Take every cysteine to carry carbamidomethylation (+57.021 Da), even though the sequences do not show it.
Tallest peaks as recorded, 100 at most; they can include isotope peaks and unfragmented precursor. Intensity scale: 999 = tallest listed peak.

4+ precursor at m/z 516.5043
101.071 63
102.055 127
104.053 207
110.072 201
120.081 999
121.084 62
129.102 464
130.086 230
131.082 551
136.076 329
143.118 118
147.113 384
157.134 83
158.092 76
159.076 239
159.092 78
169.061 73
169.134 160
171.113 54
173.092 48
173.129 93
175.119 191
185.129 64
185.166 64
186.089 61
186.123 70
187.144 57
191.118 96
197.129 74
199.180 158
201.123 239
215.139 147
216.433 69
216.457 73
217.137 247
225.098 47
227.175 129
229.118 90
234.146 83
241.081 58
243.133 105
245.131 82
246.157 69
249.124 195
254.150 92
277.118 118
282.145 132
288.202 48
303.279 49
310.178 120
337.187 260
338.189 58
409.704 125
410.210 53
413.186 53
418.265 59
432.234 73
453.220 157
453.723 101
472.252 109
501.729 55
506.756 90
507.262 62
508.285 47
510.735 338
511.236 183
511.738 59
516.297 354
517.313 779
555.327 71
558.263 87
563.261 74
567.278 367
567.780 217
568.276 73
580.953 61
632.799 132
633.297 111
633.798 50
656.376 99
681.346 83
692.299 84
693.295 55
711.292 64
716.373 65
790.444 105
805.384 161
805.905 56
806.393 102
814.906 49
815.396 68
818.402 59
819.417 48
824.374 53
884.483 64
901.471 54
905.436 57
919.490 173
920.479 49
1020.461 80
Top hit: SAFEEEGKETADITHALSK
Confidence: 99%
Could also be: none found
Elemental formula: C88H139N23O34; Theoretical neutral mass: 2061.9855 Da; Error: +1.3 ppm; Bonds covered: 8 of 18; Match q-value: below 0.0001; Protein match: Rab3 GTPase-activating protein catalytic subunit (RAB3GAP1, Q15042); Protein positions: 348-366; Taxon: Homo sapiens; Precursor neutral mass: 2061.988 Da; Order not fixed by the main ion series: S1-A2, F3-E4, E5-A11, D12-I13, A16-L17
Peak labels: E immonium 102.06, H immonium 110.07, F immonium 120.08, F immonium+i 121.08, y(1)-18 129.10, y(1)-17 130.09, a(2) 131.08, y(1) 147.11, b(2) 159.08, y(4)-17^2 201.12, y(2) 234.15, y(4) 418.27, y(5) 555.33, y(6) 656.38, y(15)-18^2 805.91, y(15)^2 814.91, y(8) 884.48

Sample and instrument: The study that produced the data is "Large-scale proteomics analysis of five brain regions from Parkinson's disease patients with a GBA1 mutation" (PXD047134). The sample analysed here came from Homo sapiens. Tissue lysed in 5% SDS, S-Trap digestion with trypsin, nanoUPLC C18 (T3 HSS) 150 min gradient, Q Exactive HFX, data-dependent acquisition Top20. Experimental condition: material: brain tissue; clinical group: idiopathic Parkinson's disease. Enzyme used for proteolysis: trypsin. Fragmented by HCD.